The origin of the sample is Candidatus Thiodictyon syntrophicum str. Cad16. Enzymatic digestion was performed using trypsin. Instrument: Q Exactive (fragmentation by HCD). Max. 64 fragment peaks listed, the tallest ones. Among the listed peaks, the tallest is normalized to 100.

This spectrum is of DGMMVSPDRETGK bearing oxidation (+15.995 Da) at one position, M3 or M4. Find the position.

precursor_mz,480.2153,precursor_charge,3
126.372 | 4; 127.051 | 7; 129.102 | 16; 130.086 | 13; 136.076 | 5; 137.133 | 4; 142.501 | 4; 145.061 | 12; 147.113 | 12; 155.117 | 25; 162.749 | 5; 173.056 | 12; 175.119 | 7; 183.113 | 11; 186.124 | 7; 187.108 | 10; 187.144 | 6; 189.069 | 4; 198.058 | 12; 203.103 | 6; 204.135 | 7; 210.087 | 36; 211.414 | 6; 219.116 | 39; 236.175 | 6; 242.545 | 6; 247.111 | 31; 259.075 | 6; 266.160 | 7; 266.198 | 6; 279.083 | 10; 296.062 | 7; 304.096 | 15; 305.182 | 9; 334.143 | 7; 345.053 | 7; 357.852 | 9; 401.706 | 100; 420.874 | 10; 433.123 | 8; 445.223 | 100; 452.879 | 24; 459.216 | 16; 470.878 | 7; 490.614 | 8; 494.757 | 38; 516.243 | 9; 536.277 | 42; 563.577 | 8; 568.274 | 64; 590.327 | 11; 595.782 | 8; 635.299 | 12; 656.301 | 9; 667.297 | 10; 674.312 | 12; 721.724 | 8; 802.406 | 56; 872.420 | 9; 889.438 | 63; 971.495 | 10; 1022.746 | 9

The site is M4, and the peptide is written DGMM[Oxidation]VSPDRETGK. M4 fits b3 at 304.096 and y10^2 at 568.274; the alternative, M3, fails to.

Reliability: firm
Assigned peaks: 129.102 (y1-H2O), 130.086 (y1-NH3), 145.061 (a2), 147.113 (y1), 173.056 (b2), 186.124 (y2-H2O), 187.108 (y2-NH3), 189.069 (int GM), 204.135 (y2), 219.116 (int M[Oxidation]V-CO), 247.111 (int M[Oxidation]V), 279.083 (int MM[Oxidation]), 304.096 (b3), 305.182 (y3), 334.143 (int M[Oxidation]VS), 401.706 (y7^2), 433.123 (b4-H2O), 445.223 (y8^2), 494.757 (y9^2), 536.277 (y10-CH4SO^2), 568.274 (y10^2), 590.327 (y5), 656.301 (int PDRETG), 802.406 (y7), 889.438 (y8)